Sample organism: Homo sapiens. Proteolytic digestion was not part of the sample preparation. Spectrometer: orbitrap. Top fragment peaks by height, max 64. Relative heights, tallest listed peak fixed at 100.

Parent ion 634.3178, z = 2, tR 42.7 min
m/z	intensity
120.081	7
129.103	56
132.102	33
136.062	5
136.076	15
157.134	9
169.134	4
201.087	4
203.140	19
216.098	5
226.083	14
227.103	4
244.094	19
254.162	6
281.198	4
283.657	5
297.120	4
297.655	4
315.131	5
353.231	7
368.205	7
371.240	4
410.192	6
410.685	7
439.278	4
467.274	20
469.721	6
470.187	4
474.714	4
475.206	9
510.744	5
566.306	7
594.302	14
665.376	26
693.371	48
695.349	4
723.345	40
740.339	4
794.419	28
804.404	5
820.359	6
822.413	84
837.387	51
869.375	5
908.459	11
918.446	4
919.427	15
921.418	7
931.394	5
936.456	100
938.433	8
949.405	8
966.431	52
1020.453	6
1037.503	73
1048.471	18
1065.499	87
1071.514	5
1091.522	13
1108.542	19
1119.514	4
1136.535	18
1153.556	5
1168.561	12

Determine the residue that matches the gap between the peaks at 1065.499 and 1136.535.
The match is alanine (A): gap 71.036, residue mass 71.037.

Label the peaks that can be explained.
132.102 y1, 203.140 y2, 1071.514 y9, 1168.561 y10, 353.231 b3, 467.274 b4, 693.371 b6, 822.413 b7, 936.456 b8, 1065.499 b9, 1136.535 b10, 804.404 b7-H2O, 918.446 b8-H2O, 919.427 b8-NH3, 1048.471 b9-NH3, 1119.514 b10-NH3, 169.134 a2, 439.278 a4, 665.376 a6, 794.419 a7, 908.459 a8, 1037.503 a9, 1108.542 a10, 201.087 internal EA, 216.098 internal EN-CO, 226.083 internal EN-H2O, 227.103 internal PE, 244.094 internal EN, 254.162 internal PR, 297.120 internal NEA-H2O, 315.131 internal NEA, 368.205 internal PRN, 470.187 internal NPEE, 594.302 internal PRNPE, 723.345 internal PRNPEE

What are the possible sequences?
1. VPRNPEENEAI, 99%

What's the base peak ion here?
Ion b8 is the peak at m/z 936.456: the first 8 residues (VPRNPEEN), charge 1+.

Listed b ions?
b3, b4, b6, b7, b8, b9 and b10.

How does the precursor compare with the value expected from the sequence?
Compared with the calculated m/z (634.3175), the error amounts to +0.5 ppm.

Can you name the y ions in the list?
y1, y2, y9 and y10.